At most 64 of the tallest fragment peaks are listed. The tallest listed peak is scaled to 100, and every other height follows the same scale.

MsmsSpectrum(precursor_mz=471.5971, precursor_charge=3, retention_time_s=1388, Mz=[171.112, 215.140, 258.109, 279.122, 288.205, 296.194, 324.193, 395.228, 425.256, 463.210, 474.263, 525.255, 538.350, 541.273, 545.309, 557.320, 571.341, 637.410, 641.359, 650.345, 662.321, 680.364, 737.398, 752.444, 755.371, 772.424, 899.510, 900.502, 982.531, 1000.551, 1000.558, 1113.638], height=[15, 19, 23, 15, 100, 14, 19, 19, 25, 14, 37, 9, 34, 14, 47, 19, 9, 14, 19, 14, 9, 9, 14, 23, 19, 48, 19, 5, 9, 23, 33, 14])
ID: IGELTFDVIHLR
Estimated confidence: 0.90
Runners-up: ELVAEVGGLAADLR - 0.05
The fragments do not clearly separate these candidates.
Modified residues: none | Formula: C65H105N17O18 | Theoretical neutral mass: 1411.7823 Da | Intensity explained: 53% | Order not shown by the fragments: L11-R12
Marked peaks, taking the likeliest candidate: b2 (171.112) | internal-LT (215.140) | y2 (288.205) | b4-H2O (395.228) | y3 (425.256) | y4 (538.350) | y9^2 (557.320) | y5 (637.410) | y11-H2O^2 (641.359) | y11^2 (650.345) | y6 (752.444) | y7 (899.510) | y8-H2O (982.531) | y8 (1000.558) | y9 (1113.638)

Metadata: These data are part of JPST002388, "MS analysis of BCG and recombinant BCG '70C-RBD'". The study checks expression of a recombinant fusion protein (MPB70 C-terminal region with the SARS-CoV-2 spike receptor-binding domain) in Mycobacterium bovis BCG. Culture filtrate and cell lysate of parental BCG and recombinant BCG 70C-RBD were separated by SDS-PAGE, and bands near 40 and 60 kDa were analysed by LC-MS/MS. Sample details: organism: Mycobacterium bovis BCG; medium: Sauton medium; extract: SDS-PAGE gel band, in-gel trypsin digest. The proteins had been digested by trypsin. The peptides were measured on TripleTOF 5600.